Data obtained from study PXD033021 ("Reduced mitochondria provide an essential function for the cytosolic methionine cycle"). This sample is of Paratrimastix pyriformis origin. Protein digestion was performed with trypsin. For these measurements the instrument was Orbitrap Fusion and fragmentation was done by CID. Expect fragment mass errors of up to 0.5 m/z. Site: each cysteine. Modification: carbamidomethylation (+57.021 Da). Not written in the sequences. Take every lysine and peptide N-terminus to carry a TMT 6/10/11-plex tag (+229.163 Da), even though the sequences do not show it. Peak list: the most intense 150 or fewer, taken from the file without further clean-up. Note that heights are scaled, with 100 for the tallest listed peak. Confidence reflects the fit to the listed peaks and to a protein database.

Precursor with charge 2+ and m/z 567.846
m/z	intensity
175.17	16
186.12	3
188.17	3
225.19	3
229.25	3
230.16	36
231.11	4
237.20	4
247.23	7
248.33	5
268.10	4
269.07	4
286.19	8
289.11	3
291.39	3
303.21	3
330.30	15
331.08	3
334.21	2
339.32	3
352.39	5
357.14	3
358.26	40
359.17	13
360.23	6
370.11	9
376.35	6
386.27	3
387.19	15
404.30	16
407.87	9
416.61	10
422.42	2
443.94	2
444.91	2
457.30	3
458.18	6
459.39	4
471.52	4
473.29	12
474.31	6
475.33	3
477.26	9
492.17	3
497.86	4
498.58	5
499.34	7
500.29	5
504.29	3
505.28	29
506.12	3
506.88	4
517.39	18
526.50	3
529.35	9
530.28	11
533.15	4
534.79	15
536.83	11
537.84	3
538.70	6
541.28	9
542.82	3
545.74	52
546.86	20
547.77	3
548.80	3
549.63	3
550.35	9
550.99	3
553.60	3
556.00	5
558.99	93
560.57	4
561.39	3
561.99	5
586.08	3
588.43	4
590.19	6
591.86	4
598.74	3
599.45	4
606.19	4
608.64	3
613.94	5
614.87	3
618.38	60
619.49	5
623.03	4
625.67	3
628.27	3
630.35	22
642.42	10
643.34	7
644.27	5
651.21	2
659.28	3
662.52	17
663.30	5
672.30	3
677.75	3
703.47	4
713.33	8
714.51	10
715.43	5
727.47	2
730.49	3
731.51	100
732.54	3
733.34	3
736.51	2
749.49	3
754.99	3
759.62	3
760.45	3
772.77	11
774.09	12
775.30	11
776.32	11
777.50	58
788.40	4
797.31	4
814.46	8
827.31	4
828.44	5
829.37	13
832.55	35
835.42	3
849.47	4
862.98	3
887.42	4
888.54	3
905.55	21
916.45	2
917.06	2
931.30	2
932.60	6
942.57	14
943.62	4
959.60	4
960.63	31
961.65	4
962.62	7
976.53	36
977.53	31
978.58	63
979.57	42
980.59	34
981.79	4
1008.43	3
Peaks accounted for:
  175.17 y1
  286.19 y2-17
  303.21 y2
  330.30 a1
  358.26 b1
  359.17 b1 M+1
  386.27 y3-18
  387.19 y3-17
  404.30 y3
  477.26 a2
  499.34 y4-18
  505.28 b2
  506.12 b2 M+1
  517.39 y4
  558.99 precursor-18^2
  618.38 b3
  619.49 b3 M+1
  630.35 y5
  714.51 b4-17
  715.43 b4-17 M+1
  731.51 b4
  732.54 b4 M+1
  760.45 y6-17
  777.50 y6
  832.55 b5
  942.57 b6-18
  960.63 b6
  961.65 b6 M+1
Hits:
- QFLITQR, near certain, 99%
Mods: only the fixed ones | Monoisotopic mass: 1133.6760 Da | Matched intensity: 42% | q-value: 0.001 | Protein match: Autophagy-related protein 3 (PAPYR_291, A0ABQ8UVC1) | Position in protein: 64-70 | Taxon: Paratrimastix pyriformis